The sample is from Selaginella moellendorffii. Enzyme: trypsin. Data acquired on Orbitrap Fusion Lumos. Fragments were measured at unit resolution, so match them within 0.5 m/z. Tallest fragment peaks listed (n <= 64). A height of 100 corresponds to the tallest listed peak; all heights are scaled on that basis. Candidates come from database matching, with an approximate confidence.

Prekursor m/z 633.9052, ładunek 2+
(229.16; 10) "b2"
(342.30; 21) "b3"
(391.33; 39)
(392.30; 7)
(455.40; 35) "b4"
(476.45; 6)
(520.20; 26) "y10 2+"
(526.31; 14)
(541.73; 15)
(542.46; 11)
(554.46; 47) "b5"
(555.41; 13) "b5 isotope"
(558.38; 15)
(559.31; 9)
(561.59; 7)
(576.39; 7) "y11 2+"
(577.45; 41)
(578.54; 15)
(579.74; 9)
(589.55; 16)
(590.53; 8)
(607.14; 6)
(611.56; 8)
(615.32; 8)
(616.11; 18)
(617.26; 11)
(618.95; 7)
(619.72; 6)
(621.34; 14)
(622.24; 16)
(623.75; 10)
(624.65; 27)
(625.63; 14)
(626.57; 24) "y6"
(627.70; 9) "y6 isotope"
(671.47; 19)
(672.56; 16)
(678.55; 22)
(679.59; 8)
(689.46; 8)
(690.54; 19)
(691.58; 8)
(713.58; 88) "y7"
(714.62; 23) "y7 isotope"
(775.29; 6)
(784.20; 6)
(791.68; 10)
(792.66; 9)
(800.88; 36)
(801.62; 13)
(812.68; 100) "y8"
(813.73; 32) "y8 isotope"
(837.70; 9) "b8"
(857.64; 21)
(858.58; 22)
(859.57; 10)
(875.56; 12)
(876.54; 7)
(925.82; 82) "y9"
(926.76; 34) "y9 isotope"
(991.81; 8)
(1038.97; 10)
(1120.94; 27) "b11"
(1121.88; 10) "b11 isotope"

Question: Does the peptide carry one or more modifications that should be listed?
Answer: No modifications to list.

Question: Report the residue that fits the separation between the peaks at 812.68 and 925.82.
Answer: The spacing comes out at 113.14. That corresponds to leucine or isoleucine (L/I), residue mass 113.08.

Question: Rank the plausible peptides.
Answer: DLIIVSPVLGIK [99%]

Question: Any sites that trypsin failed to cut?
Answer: Missed sites: 0.

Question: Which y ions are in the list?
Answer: y6, y7, y8, y9, y10 and y11.